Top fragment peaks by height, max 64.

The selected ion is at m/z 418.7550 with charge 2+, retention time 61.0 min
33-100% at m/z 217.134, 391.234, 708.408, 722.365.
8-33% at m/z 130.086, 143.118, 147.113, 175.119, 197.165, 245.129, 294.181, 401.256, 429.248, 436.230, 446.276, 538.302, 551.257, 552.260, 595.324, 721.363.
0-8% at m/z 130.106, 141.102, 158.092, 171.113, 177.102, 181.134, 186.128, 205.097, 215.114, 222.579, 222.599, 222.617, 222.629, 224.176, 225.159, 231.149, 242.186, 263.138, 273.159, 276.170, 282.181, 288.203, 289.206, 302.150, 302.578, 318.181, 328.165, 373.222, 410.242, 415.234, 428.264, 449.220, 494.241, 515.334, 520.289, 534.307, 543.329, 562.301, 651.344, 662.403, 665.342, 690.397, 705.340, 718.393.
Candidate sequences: {"KLGFPFK": "99%"}
PTMs: none | Formula: C43H65N9O8 | Error: -0.2 ppm | Intensity explained: 66% | Bonds covered: 6 of 6 | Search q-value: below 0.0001 | Protein: Epimerase family protein slr1223 family (KK1_021901, A0A151TMM2) | Protein's organism: Cajanus cajan | Neutral mass: 835.495 Da | Order not fixed by the main ion series: none
Annotated peaks: 130.086 [y1-NH3+], 143.118 [int LG-CO], 147.113 [y1+], 171.113 [int LG], 177.102 [int GF-CO], 205.097 [int GF], 217.134 [int FP-CO], 224.176 [b2-H2O+], 225.159 [b2-NH3+], 242.186 [b2+], 245.129 [int FP], 276.170 [y2-H2O+], 282.181 [b3-NH3+], 294.181 [y2+], 302.150 [int GFP], 318.181 [int LGF], 373.222 [y3-H2O+], 391.234 [y3+], 410.242 [p-NH3++], 415.234 [int LGFP], 428.264 [b4-H2O+], 429.248 [b4-NH3+], 446.276 [b4+], 449.220 [int GFPF], 515.334 [a5+], 520.289 [y4-H2O+], 538.302 [y4+], 543.329 [b5+], 595.324 [y5+], 662.403 [a6+], 690.397 [b6+], 708.408 [y6+]

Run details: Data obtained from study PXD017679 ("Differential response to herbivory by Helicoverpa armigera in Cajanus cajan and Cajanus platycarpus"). Derived from Cajanus cajan. Recorded for this sample: material: leaf. Cleavage enzyme: trypsin. Mass spectrometer: Q Exactive HF.